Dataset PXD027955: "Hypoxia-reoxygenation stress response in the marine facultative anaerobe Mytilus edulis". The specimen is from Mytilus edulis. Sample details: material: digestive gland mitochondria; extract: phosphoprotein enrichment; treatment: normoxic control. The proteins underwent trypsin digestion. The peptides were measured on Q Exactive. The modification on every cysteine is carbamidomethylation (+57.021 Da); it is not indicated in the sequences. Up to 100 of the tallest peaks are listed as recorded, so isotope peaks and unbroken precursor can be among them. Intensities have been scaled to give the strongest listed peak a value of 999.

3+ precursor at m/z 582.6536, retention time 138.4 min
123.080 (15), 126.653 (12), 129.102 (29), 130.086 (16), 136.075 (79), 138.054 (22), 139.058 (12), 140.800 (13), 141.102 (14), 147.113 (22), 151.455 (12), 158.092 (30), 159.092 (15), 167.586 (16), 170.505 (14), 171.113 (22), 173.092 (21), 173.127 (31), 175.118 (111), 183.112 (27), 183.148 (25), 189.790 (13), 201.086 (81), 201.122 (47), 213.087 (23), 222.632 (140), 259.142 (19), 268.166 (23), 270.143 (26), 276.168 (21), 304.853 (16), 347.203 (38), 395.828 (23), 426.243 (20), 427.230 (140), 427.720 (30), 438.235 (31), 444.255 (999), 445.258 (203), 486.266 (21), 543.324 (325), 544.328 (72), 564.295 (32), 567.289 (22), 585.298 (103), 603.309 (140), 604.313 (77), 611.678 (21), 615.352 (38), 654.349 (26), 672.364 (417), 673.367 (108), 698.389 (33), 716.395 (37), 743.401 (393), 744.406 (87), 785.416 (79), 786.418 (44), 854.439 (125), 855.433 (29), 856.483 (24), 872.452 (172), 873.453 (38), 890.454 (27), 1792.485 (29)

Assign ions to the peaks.
175.118 y1 | 276.168 y2 | 347.203 y3 | 444.255 y4 | 222.632 y4++ | 543.324 y5 | 672.364 y6 | 743.401 y7 | 856.483 y8 | 603.309 b6 | 716.395 b7 | 890.454 b9 | 158.092 y1-NH3 | 259.142 y2-NH3 | 426.243 y4-H2O | 427.230 y4-NH3 | 654.349 y6-H2O | 438.235 b5-H2O | 585.298 b6-H2O | 698.389 b7-H2O | 785.416 b8-H2O | 872.452 b9-H2O | 171.113 a2 | 173.092 AT internal | 173.127 LS-CO internal | 183.112 LS-H2O internal | 201.086 AE internal | 201.122 LS internal | 268.166 PIG internal | 270.143 PAT internal | 615.352 PIGSFL internal | 445.258 y4 M+1 | 544.328 y5 M+1 | 604.313 b6 M+1 | 673.367 y6 M+1 | 744.406 y7 M+1 | 786.418 b8-H2O M+1 | 873.453 b9-H2O M+1

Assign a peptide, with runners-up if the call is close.
- TPIGSFLSSLAEVPATR | 99%

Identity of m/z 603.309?
The peak at m/z 603.309 comes from b6, that is, the first 6 residues (TPIGSF), charge 1+.

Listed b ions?
b6, b7 and b9.

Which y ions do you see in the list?
y1, y2, y3, y4, y5, y6, y7 and y8.

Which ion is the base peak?
m/z 444.255 is due to y4, that is, the last 4 residues (PATR), charge 1+.